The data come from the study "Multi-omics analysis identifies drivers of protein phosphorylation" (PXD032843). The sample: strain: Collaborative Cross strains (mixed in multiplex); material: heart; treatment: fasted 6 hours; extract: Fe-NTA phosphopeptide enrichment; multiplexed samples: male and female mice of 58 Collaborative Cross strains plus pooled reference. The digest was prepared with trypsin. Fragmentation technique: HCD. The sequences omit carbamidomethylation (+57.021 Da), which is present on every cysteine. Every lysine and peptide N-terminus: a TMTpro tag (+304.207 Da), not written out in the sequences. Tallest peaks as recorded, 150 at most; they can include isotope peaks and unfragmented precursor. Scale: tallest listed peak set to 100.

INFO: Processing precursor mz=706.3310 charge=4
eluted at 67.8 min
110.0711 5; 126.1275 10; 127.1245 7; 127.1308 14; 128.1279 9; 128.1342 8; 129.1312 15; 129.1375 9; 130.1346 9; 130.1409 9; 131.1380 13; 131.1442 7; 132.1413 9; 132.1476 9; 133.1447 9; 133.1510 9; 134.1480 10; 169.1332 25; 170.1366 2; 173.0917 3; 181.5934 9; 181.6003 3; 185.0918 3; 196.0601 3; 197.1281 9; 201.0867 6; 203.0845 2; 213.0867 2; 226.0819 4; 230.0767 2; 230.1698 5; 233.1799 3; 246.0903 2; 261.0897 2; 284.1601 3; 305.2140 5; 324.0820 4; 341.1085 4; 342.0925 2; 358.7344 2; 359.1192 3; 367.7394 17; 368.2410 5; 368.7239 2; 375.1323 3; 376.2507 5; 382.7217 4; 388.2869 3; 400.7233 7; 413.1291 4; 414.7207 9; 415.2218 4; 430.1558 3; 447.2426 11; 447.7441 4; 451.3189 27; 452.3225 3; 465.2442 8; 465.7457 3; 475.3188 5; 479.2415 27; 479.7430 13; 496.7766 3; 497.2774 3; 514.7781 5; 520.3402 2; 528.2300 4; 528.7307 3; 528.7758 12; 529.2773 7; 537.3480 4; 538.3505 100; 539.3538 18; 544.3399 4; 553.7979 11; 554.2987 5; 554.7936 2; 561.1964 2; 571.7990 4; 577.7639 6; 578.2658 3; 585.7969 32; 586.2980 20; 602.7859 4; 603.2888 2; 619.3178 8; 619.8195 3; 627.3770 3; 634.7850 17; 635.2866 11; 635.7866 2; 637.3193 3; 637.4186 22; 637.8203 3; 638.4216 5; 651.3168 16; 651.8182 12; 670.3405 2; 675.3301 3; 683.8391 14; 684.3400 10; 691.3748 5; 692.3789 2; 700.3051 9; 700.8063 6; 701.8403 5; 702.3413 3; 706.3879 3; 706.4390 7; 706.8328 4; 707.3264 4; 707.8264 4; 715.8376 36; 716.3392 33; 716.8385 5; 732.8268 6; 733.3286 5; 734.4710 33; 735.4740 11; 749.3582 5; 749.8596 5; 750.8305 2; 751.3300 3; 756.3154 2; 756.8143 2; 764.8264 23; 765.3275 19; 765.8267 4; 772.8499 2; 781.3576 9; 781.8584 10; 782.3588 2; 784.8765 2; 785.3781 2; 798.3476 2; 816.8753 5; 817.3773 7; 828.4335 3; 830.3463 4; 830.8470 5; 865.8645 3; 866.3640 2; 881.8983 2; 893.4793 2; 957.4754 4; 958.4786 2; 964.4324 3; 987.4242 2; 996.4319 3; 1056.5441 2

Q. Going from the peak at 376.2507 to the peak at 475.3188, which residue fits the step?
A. Spacing 99.0681 -> valine (V), residue mass 99.0684.

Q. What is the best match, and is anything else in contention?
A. AVS[+79.9663]M[+15.9949]HEVNMEMAENDPVSK
Match confidence: confident, 99%

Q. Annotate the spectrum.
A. 110.0711: imm(H), 126.1275: reporter, 127.1245: reporter, 127.1308: reporter, 128.1279: reporter, 128.1342: reporter, 129.1312: reporter, 129.1375: reporter, 130.1346: reporter, 130.1409: reporter, 131.1380: reporter, 131.1442: reporter, 132.1413: reporter, 132.1476: reporter, 133.1447: reporter, 133.1510: reporter, 134.1480: reporter, 169.1332: internal PV-CO, 170.1366: internal PV-CO iso1, 173.0917: internal AE-CO, 185.0918: internal DP-CO, 197.1281: internal PV, 201.0867: internal AE, 203.0845: internal MA, 213.0867: internal DP, 230.0767: internal ND, 246.0903: internal NM, 261.0897: internal ME, 284.1601: internal PVS, 305.2140: cleaved tag, 341.1085: internal END-H2O, 358.7344: y4-H2O 2+, 359.1192: internal END, 367.7394: y4 2+, 368.2410: y4 2+ iso1, 375.1323: internal NME, 376.2507: b1, 414.7207: b5-H3PO4 2+, 415.2218: b5-H3PO4 2+ iso1, 430.1558: internal AEND, 451.3189: y1, 452.3225: y1 iso1, 475.3188: b2, 479.2415: b6-H3PO4 2+, 479.7430: b6-H3PO4 2+ iso1, 520.3402: y2-H2O, 528.2300: b6 2+, 528.7307: b6 2+ iso1, 528.7758: b7-H3PO4 2+, 529.2773: b7-H3PO4 2+ iso1, 538.3505: y2, 539.3538: y2 iso1, 544.3399: b3-H3PO4, 577.7639: b7 2+, 578.2658: b7 2+ iso1, 585.7969: b8-H3PO4 2+, 586.2980: b8-H3PO4 2+ iso1, 634.7850: b8 2+, 635.2866: b8 2+ iso1, 635.7866: b8 2+ iso2, 637.4186: y3, 638.4216: y3 iso1, 651.3168: b9-H3PO4 2+, 651.8182: b9-H3PO4 2+ iso1, 691.3748: b4-H3PO4, 692.3789: b4-H3PO4 iso1, 700.3051: b9 2+, 700.8063: b9 2+ iso1, 715.8376: b10-H3PO4 2+, 716.3392: b10-H3PO4 2+ iso1, 716.8385: b10-H3PO4 2+ iso2, 734.4710: y4, 735.4740: y4 iso1, 756.3154: b10-NH3 2+, 756.8143: b10-NH3 2+ iso1, 764.8264: b10 2+, 765.3275: b10 2+ iso1, 765.8267: b10 2+ iso2, 781.3576: b11-H3PO4 2+, 781.8584: b11-H3PO4 2+ iso1, 782.3588: b11-H3PO4 2+ iso2, 816.8753: b12-H3PO4 2+, 817.3773: b12-H3PO4 2+ iso1, 828.4335: b5-H3PO4, 830.3463: b11 2+, 830.8470: b11 2+ iso1, 865.8645: b12 2+, 866.3640: b12 2+ iso1, 957.4754: b6-H3PO4, 958.4786: b6-H3PO4 iso1, 1056.5441: b7-H3PO4

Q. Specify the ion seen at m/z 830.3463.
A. m/z 830.3463 corresponds to b11 2+, i.e. the first 11 residues (AVSMHEVNMEM), charge 2+.